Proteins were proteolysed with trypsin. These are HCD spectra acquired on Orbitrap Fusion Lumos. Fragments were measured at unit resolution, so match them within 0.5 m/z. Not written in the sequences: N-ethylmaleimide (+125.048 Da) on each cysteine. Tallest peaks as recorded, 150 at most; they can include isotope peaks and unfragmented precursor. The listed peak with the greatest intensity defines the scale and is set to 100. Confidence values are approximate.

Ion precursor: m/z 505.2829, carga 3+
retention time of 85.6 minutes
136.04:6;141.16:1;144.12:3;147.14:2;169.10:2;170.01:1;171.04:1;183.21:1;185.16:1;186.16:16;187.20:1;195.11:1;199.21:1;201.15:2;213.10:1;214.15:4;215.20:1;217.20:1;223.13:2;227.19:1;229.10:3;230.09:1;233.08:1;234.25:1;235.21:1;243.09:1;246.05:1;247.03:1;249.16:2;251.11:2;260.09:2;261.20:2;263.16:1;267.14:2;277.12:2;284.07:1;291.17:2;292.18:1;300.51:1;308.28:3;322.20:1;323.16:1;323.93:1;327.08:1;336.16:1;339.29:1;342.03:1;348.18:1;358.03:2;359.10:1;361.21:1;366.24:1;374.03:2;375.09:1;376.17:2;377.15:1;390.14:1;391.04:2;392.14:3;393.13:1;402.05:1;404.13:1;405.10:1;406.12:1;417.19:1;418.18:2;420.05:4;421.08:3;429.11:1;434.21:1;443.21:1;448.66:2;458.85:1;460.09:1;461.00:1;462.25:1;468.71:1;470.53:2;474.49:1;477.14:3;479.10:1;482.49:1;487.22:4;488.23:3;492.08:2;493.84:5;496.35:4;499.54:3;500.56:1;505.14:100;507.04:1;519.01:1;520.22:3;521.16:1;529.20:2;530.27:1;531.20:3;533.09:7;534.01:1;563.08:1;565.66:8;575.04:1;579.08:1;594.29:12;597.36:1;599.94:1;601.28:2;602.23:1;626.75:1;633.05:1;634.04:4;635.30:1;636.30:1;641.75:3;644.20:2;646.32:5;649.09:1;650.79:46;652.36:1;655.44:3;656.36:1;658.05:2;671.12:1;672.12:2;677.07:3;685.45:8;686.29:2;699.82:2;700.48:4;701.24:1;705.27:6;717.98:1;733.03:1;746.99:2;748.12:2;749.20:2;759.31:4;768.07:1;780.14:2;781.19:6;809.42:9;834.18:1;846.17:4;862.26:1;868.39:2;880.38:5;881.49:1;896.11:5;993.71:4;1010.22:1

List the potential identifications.
NVLGHLAYILEGSK 0.99

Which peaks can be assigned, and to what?
y(1) = 147.14; y(3) = 291.17; y(4) = 420.05; y(5) = 533.09; y(6) = 646.32; y(7) = 809.42; y(8) = 880.38; y(9) = 993.71; y(10)++ = 565.66; y(11)++ = 594.29; y(12)++ = 650.79; b(2) = 214.15; b(3) = 327.08; b(6) = 634.04; b(7) = 705.27; b(8) = 868.39; a(2) = 186.16; Imm-Y = 136.04; y(5) isotope = 534.01; y(8) isotope = 881.49

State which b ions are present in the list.
b2, b3, b6, b7 and b8.

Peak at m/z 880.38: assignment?
The ion observed at m/z 880.38 is y(8). It represents the last 8 residues (AYILEGSK), charge 1+.